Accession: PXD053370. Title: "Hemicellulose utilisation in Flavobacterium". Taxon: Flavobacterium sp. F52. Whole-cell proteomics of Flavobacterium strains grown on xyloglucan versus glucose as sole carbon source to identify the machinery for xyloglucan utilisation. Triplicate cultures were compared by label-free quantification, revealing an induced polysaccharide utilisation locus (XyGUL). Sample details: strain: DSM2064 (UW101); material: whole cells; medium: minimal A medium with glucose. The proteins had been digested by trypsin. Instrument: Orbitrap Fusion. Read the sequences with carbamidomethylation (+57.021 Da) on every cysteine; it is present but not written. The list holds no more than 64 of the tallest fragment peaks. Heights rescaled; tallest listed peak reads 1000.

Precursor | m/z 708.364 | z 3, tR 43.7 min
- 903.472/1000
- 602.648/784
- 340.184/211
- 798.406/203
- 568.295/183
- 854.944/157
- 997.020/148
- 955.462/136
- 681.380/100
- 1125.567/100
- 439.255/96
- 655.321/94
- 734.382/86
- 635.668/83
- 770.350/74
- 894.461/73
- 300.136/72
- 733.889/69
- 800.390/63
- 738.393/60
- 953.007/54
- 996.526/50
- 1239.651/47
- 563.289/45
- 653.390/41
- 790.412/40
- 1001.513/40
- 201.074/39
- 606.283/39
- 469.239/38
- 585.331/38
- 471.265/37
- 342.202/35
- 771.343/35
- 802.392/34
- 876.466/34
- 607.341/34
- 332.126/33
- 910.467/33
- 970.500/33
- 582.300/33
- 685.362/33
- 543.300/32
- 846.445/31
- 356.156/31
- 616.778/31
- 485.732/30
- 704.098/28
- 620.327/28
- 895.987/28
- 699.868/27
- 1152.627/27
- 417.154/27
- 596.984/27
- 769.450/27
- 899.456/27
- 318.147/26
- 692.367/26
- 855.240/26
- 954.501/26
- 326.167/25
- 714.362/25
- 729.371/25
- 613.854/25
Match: MSVPLEVELGLGKDWLEAH
Posterior probability: 0.99
PTMs: none
Calculated mass: 2122.0769 Da
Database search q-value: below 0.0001
From protein: DNA polymerase I (polA, A0A444VU66)
Position in protein: 926-944
Observed mass: 2122.070 Da
Marked peaks: 300.14 (b3-H2O) | 318.15 (b3) | 340.18 (internal PLE) | 342.20 (internal LEV) | 356.16 (y3) | 439.26 (internal VPLE) | 469.24 (y4) | 563.29 (y10++) | 568.30 (internal PLEVE) | 602.65 (y16+++) | 655.32 (y5) | 681.38 (internal PLEVEL) | 733.89 (y13++) | 738.39 (b7-H2O) | 770.35 (y6) | 798.41 (y14++) | 846.45 (y15-NH3++) | 854.94 (y15++) | 894.46 (y16-H2O++) | 903.47 (y16++) | 953.01 (y17++) | 955.46 (y8) | 996.53 (y18++) | 1125.57 (y10)